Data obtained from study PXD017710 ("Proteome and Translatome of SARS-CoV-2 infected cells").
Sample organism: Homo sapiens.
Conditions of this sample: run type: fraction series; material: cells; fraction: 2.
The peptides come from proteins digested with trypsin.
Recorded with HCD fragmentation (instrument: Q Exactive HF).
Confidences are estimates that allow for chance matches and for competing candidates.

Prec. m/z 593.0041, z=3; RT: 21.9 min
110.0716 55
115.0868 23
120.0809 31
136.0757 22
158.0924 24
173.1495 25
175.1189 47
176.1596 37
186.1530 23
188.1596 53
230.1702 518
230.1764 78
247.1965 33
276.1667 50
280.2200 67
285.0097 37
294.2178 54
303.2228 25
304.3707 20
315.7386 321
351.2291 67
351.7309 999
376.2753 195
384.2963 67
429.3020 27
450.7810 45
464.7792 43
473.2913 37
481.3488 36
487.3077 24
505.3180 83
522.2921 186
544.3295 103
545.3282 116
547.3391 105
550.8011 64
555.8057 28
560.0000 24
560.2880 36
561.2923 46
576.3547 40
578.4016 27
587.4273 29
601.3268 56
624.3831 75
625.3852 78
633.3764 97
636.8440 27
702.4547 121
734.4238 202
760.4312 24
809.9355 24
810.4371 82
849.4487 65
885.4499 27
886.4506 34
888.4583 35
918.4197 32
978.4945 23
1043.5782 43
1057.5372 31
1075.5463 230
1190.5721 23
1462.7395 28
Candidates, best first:
  [+229.1629]-K[+229.1629]DPEDTGAEK[+229.1629], 99%
Modified residues: a TMT 6/10/11-plex tag on the N-terminus, a TMT 6/10/11-plex tag on K1 and a TMT 6/10/11-plex tag on K10 | Formula: C68[13C]12H132N15[15N]3O26 | Theoretical neutral mass: 1775.9874 Da | Precursor mass error: +1.7 ppm | Share of listed intensity explained: 58% | Backbone bonds with an ion: 9 of 9 | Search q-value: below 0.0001 | From protein: Breast carcinoma-amplified sequence 1 (BCAS1, O75363) | Species: Homo sapiens | Stretches of unproven order: none
Peaks accounted for:
230.17,intact tag
294.22,b1 2+
351.73,b2 2+
376.28,y1
464.78,b4 2+
487.31,y2-H2O
505.32,y2
522.29,b5 2+
576.35,y3
587.43,b1
601.33,b7 2+
633.38,y4
636.84,b8 2+
702.45,b2
734.42,y5
849.45,y6
978.49,y7
1043.58,b5
1057.54,y8-H2O
1075.55,y8
1190.57,y9